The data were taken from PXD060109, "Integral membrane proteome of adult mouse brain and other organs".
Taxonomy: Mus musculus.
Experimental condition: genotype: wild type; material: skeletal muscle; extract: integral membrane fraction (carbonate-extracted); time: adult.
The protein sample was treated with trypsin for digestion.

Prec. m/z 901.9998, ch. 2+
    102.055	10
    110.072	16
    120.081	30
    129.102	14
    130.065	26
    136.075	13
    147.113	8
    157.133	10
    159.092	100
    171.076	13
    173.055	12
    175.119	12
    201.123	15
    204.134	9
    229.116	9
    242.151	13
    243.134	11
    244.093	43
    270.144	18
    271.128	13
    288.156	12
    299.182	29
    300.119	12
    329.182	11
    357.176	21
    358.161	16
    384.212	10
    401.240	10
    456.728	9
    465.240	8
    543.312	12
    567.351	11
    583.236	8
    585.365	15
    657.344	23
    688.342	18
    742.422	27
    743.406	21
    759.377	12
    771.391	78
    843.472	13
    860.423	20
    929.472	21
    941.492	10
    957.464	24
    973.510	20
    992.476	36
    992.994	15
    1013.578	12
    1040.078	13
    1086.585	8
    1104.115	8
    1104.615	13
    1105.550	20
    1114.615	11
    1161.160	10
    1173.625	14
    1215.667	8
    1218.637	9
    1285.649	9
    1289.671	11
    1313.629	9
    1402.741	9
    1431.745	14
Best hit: SSLLLAILGEMQTLEGK (secure)
Mass error: -0.5 ppm | Bonds covered: 8 of 16 | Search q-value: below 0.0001 | Observed mass: 1801.985 Da | Order not fixed by the main ion series: S1-L3, G9-E15
Peak assignments:
    102.055	10 [E immonium]
    110.072	16 [unknown]
    120.081	30 [unknown]
    129.102	14 [y1-H2O]
    130.065	26 [unknown]
    136.075	13 [unknown]
    147.113	8 [y1]
    157.133	10 [unknown]
    159.092	100 [unknown]
    171.076	13 [unknown]
    173.055	12 [unknown]
    175.119	12 [unknown]
    201.123	15 [unknown]
    204.134	9 [y2]
    229.116	9 [unknown]
    242.151	13 [unknown]
    243.134	11 [unknown]
    244.093	43 [unknown]
    270.144	18 [b3-H2O]
    271.128	13 [unknown]
    288.156	12 [b3]
    299.182	29 [unknown]
    300.119	12 [unknown]
    329.182	11 [unknown]
    357.176	21 [unknown]
    358.161	16 [unknown]
    384.212	10 [unknown]
    401.240	10 [b4]
    456.728	9 [unknown]
    465.240	8 [unknown]
    543.312	12 [unknown]
    567.351	11 [b6-H2O]
    583.236	8 [unknown]
    585.365	15 [b6]
    657.344	23 [y6-H2O]
    688.342	18 [unknown]
    742.422	27 [unknown]
    743.406	21 [unknown]
    759.377	12 [unknown]
    771.391	78 [unknown]
    843.472	13 [unknown]
    860.423	20 [unknown]
    929.472	21 [unknown]
    941.492	10 [unknown]
    957.464	24 [unknown]
    973.510	20 [unknown]
    992.476	36 [y9]
    992.994	15 [unknown]
    1013.578	12 [unknown]
    1040.078	13 [unknown]
    1086.585	8 [unknown]
    1104.115	8 [unknown]
    1104.615	13 [unknown]
    1105.550	20 [y10]
    1114.615	11 [unknown]
    1161.160	10 [unknown]
    1173.625	14 [unknown]
    1215.667	8 [unknown]
    1218.637	9 [y11]
    1285.649	9 [unknown]
    1289.671	11 [y12]
    1313.629	9 [unknown]
    1402.741	9 [y13]
    1431.745	14 [unknown]
Looks chimeric with: RAAPFNNWLDGAIEDLQDVWLVHSVEETQSLLTAHEQFK [z=5] - 299.182 -> b3; 688.342 -> y5; 759.377 -> y6; 771.391 -> b7; 860.423 -> y7; 957.464 -> b8; 973.510 -> y8; 1173.625 -> y10; 1313.629 -> b12